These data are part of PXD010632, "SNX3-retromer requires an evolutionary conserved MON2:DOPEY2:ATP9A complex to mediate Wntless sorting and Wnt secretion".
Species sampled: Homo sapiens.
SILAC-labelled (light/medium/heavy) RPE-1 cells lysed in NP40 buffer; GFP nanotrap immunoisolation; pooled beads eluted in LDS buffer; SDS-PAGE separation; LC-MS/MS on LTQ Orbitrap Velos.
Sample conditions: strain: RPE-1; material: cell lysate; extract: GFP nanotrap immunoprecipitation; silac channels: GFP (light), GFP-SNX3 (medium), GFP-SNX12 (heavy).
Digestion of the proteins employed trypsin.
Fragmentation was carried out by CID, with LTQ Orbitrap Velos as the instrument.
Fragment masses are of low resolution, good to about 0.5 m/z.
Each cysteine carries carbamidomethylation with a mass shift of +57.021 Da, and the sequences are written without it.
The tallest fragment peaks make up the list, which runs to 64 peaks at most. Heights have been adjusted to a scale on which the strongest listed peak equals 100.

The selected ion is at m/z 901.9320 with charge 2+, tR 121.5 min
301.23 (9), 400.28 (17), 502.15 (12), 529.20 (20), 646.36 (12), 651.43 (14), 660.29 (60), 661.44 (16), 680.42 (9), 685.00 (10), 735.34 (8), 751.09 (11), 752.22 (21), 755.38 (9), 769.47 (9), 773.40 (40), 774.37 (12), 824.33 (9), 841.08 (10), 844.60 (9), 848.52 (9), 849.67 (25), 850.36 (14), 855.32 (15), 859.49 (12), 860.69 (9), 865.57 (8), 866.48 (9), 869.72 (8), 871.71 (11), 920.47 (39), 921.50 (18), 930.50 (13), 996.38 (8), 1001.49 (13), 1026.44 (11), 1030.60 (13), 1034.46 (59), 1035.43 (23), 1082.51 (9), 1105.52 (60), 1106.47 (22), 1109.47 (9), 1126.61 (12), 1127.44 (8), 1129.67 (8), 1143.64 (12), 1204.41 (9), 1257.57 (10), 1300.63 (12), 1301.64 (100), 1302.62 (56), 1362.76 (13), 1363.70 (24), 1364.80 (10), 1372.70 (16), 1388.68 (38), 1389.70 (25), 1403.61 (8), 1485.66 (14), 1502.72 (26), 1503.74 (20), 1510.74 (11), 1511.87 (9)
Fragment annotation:
  400.28 y3 +SQR[Label:13C(6)15N(4)]
  529.20 y4 +E
  660.29 y5 +M
  773.40 y6 +I
  920.47 y7 +F
  1034.46 y8 +N
  1105.52 y9 +A
  1301.64 y11 +PV
  651.43 y11 2+
  1388.68 y12 +S
  1502.72 y13 +N
  301.23 b2 +NW
  502.15 b4 +NS
  769.47 b7 +PVA
  1030.60 b9 +NF
  1143.64 b10 +I
  1403.61 b12 +ME
  755.38 y6-H2O
  1485.66 y13-NH3
  1126.61 b10-NH3
  1257.57 b11-NH3
  661.44 y5 iso1
  774.37 y6 iso1
  921.50 y7 iso1
  1035.43 y8 iso1
  1106.47 y9 iso1
  1127.44 b10-NH3 iso1
  1302.62 y11 iso1
  1389.70 y12 iso1
  1503.74 y13 iso1
Best candidate: NWNSPVANFIMESQR[Label:13C(6)15N(4)], 0.99
PTMs: a heavy SILAC label on R15 | Molecular formula: C72[13C]6H117N19[15N]4O24S | Theoretical neutral mass: 1801.8445 Da | Intensity explained: 66% | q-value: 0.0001 | Protein's organism: Homo sapiens | Neutral mass: 1801.849 Da | Order taken from the database: N1-W2, P5-V6, S13-R15